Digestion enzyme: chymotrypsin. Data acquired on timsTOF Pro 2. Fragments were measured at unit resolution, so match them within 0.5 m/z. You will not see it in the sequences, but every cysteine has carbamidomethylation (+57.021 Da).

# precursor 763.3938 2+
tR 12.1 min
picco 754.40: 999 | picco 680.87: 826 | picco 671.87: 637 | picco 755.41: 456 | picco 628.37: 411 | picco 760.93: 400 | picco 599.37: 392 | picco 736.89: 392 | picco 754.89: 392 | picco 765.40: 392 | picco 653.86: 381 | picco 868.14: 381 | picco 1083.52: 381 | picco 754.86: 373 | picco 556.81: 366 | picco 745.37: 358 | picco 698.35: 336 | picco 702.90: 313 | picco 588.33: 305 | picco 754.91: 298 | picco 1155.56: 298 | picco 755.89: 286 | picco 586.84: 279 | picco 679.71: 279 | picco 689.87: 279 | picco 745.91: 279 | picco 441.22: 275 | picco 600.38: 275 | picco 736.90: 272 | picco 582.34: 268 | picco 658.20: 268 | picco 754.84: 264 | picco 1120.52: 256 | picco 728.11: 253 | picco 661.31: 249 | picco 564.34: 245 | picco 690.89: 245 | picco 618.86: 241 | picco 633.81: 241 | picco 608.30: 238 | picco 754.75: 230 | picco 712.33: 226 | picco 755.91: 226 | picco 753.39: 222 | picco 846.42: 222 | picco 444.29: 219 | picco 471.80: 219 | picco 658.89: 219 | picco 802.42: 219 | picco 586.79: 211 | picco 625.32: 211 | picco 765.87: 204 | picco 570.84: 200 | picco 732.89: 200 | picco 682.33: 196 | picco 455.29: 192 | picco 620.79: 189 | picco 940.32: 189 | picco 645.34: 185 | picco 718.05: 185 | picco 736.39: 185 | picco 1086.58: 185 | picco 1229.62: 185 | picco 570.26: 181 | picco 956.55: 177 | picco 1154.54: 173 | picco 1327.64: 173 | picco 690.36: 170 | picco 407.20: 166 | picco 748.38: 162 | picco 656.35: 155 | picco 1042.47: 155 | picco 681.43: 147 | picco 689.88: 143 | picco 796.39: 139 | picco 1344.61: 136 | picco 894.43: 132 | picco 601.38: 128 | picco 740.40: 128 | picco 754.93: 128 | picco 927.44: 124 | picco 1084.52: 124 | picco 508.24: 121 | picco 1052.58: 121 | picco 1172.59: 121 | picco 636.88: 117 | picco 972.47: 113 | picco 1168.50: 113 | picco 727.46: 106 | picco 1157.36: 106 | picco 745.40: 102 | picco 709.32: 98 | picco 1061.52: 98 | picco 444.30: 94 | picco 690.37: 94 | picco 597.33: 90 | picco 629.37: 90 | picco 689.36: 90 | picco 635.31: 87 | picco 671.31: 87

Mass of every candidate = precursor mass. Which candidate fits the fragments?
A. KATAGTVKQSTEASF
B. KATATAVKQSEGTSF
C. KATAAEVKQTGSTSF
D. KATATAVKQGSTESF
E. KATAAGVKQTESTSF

KATAAGVKQTESTSF, choice E. b and y ions that find a matching peak: 6 for A, 6 for B, 11 for C, 6 for D and 13 for E.

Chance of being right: 0.99
Fragment annotation: y_4 at 441.22, y_5 at 570.26, b_7-17 at 582.34, b_7 at 599.37, y_6 at 671.31, b_14^2 at 680.87, b_8 at 727.46, parent-18^2 at 754.40, y_8 at 927.44, b_10 at 956.55, y_10 at 1083.52, y_10 iso1 at 1084.52, y_11 at 1154.54, b_12-17 at 1155.56, b_12 at 1172.59